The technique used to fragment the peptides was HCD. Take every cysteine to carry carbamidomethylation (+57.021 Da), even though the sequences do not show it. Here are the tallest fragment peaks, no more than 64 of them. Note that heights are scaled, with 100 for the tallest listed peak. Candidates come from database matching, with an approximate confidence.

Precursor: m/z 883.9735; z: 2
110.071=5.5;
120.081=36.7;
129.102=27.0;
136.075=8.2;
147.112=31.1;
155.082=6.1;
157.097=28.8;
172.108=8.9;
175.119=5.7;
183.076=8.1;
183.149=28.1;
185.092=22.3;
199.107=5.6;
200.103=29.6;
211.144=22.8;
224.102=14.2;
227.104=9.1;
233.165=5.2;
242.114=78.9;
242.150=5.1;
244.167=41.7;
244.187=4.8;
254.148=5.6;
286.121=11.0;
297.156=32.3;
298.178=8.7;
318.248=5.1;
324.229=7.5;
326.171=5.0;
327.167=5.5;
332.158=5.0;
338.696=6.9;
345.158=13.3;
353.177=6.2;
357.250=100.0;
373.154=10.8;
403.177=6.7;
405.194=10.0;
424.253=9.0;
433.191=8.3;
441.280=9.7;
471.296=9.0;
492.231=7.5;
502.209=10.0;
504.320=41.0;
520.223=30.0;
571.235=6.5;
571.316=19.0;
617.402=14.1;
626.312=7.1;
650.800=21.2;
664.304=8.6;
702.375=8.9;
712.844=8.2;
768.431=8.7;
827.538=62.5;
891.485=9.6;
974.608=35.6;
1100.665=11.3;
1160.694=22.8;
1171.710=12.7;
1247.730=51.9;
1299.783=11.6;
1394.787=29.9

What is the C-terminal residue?
Lysine, written K.

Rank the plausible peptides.
SPGMFSWFPILFPIK
Confidence in the match: 0.99

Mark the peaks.
120.08 -> immonium F, 129.10 -> y1-H2O, 147.11 -> y1, 155.08 -> int. PG, 157.10 -> a2, 183.15 -> int. PI-CO, 185.09 -> b2, 211.14 -> int. PI, 224.10 -> b3-H2O, 242.11 -> b3, 286.12 -> int. PGM, 324.23 -> int. PIL, 345.16 -> a4, 357.25 -> y3, 373.15 -> b4, 433.19 -> int. PGMF, 471.30 -> int. FPIL, 492.23 -> a5, 502.21 -> b5-H2O, 504.32 -> y4, 520.22 -> b5, 617.40 -> y5, 827.54 -> y7, 974.61 -> y8, 1160.69 -> y9, 1247.73 -> y10, 1394.79 -> y11